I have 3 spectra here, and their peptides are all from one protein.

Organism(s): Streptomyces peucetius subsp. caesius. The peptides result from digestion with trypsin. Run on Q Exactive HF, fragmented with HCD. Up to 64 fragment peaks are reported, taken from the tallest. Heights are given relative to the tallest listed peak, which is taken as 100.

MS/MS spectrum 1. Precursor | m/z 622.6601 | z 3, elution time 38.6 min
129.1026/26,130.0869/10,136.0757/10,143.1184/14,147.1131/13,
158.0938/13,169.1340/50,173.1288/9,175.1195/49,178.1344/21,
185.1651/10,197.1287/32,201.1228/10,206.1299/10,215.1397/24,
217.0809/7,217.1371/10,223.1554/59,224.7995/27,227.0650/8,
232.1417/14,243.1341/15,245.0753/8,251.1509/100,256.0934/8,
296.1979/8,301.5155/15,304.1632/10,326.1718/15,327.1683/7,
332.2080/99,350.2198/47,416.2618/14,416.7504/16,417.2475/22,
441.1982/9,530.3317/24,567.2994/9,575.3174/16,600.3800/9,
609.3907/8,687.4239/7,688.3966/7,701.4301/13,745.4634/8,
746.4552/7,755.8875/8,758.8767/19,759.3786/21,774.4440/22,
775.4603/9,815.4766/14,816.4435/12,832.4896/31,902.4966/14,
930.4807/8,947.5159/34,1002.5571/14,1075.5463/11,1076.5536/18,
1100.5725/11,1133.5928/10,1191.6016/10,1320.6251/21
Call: HLVPVEDEN[Deamidated]SSKLLER (secure)
Fragment annotation: 251.15 b2+; 332.21 b3-H2O+; 223.16 a2+; 169.13 internal VP-CO; 175.12 y1+; 350.22 b3+; 947.52 y8+; 197.13 internal VP; 832.49 y7+; 530.33 y4+; 215.14 internal LE-CO; 417.25 y3+; 759.38 y13++ 13C; 1320.63 y11+; 758.88 y13++; 1076.55 y9+; 416.75 y7++; 326.17 internal PVE; 243.13 internal LE; 815.48 y7-NH3+; 158.09 y1-NH3+; 304.16 y2+; 1191.60 y10+; 441.20 internal PVED; 227.07 internal ED-H2O; 930.48 y8-NH3+; 745.46 y6+; 245.08 internal ED; 296.20 internal VPV; 217.08 internal ED-CO

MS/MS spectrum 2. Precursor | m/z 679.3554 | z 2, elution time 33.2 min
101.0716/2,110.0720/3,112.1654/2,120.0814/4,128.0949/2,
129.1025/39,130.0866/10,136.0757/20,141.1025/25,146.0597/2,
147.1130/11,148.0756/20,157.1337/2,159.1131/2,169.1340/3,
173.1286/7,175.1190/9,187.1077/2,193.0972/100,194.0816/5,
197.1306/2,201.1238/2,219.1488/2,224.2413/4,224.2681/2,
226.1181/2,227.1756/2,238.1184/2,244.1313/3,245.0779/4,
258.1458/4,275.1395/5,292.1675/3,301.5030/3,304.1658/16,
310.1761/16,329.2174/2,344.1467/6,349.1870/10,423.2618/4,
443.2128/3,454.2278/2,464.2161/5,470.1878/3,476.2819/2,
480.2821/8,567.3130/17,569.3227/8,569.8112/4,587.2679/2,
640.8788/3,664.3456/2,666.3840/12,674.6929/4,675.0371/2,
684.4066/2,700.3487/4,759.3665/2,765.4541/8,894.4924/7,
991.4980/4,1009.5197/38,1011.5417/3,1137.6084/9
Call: [Carbamidomethyl]-YKDEVVSGLYK (probable)
Fragment annotation: 193.10 a1+; 129.10 y1-H2O+; 1009.52 y9+; 136.08 Y immonium; 567.31 y5+; 310.18 y2+; 666.38 y6+; 147.11 y1+; 349.19 b2+; 130.09 y1-NH3+; 1137.61 y10+; 480.28 y4+; 765.45 y7+; 894.49 y8+; 344.15 internal DEV; 464.22 b3+; 258.15 internal SGL; 423.26 y3+; 245.08 internal DE; 292.17 y2-H2O+; 244.13 internal KD; 443.21 internal DEVV; 187.11 internal VS; 159.11 internal VS-CO

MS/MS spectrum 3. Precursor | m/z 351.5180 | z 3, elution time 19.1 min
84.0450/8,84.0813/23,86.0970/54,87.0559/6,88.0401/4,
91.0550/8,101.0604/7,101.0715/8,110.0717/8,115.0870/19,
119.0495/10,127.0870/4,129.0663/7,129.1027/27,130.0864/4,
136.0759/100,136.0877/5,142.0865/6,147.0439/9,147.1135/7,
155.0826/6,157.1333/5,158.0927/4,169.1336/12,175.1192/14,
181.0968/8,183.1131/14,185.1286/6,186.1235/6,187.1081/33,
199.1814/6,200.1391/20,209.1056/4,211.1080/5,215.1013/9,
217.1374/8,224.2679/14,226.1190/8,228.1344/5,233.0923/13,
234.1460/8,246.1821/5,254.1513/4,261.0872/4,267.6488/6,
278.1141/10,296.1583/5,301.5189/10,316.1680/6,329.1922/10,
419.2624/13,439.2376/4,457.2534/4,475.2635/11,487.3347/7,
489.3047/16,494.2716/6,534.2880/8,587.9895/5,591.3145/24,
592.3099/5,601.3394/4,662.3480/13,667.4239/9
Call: YNLAGN[Deamidated]GKSK (secure)
Fragment annotation: 136.08 Y immonium; 86.10 L/I immonium; 129.10 y1-H2O+; 591.31 y6+; 84.08 K-NH3 immonium; 662.35 y7+; 419.26 y4+; 278.11 b2+; 234.15 y2+; 534.29 y5+; 147.11 y1+; 87.06 N immonium; 267.65 y5++; 296.16 y6++; 130.09 y1-NH3+; 261.09 b2-NH3+

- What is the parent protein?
  Dihydrolipoyl dehydrogenase (lpdA, A0ABY6I409).

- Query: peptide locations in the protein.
  YKDEVVSGLYK (90-100), HLVPVEDENSSKLLER (206-221), YNLAGNGKSK (375-384).

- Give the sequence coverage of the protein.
  Coverage by residue: 37 of 462 (8%).